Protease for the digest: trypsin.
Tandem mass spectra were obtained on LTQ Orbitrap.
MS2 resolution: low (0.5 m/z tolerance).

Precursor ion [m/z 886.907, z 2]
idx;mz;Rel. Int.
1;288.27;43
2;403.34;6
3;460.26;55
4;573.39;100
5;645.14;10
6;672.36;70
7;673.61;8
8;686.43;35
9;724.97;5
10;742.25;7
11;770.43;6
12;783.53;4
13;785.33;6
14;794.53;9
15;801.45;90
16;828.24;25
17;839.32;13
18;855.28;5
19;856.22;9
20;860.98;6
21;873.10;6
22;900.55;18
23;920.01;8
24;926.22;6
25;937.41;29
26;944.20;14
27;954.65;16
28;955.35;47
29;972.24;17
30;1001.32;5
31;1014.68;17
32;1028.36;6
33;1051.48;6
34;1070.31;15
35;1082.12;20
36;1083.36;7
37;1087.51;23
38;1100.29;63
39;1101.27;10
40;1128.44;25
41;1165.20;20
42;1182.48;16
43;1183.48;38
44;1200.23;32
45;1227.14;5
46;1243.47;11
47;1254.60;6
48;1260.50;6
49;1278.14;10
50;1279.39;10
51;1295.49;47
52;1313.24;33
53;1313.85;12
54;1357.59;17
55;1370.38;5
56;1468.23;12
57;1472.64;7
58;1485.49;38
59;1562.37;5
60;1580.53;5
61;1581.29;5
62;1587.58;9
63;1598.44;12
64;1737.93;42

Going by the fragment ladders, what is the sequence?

The 2+ precursor at m/z 886.907 corresponds to a neutral mass of 1771.799 Da.

Reading the y ions from the C-terminus, with water plus a proton (19.018) as the start:
y2 288.27: +269.25 = a gap that may be L/I + R (this step gives no order)
y3 403.34: +115.07 = D
y4 460.26: +56.92 = G
y5 573.39: +113.13 = L/I
y6 686.43: +113.04 = L/I
y7 801.45: +115.02 = D
y8 900.55: +99.10 = V
y9 1014.68: +114.13 = N
y10 1128.44: +113.76 = N
y11 1243.47: +115.03 = D
y12 1357.59: +114.12 = N
y13 1472.64: +115.05 = D
y14 1587.58: +114.94 = D
Step from the final y ion to the whole peptide (MH+): 185.23 = a gap that may be A + N, or G + K/Q (this step gives no order)

The b ions, taken from the N-terminus, build up from a proton (1.007):
b ion 645.14: +644.13 = a stretch of undetermined residues
b ion 873.10: +227.96 = a gap that may be D + L/I, or E + V, or M + P, or N + N (this step gives no order)
b ion 972.24: +99.14 = V
b ion 1087.51: +115.27 = D
b ion 1200.23: +112.72 = L/I
b ion 1370.38: +170.15 = a gap that may be A + V, or G + L/I (this step gives no order)
b ion 1485.49: +115.11 = D
Remainder from the last b ion to MH+ minus water: 269.31 = a gap that may be L/I + R (this step gives no order)

Result: <185.23>DDNDNNVDLLGD<269.25>, incomplete where a mass is shown. Each L may be isoleucine.

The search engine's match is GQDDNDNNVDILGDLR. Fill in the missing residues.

- GQ: calculated 185.080, observed 185.23
- LR: calculated 269.185, observed 269.25
Its calculated mass is 1771.797 Da, and the precursor gives 1771.799.

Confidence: 0.99
What each peak is: 288.27 is y2+, 403.34 is y3+, 460.26 is y4+, 573.39 is y5+, 645.14 is b6+, 686.43 is y6+, 742.25 is b7-NH3+, 783.53 is y7-H2O+, 785.33 is y14-H2O++, 794.53 is y14++, 801.45 is y7+, 855.28 is b8-H2O+, 856.22 is b8-NH3+, 873.10 is b8+, 900.55 is y8+, 955.35 is b9-NH3+, 972.24 is b9+, 1014.68 is y9+, 1070.31 is b10-NH3+, 1087.51 is b10+, 1128.44 is y10+, 1182.48 is b11-H2O+, 1183.48 is b11-NH3+, 1200.23 is b11+, 1243.47 is y11+, 1295.49 is b12-H2O+, 1357.59 is y12+, 1370.38 is b13+, 1472.64 is y13+, 1485.49 is b14+, 1580.53 is b15-H2O+, 1587.58 is y14+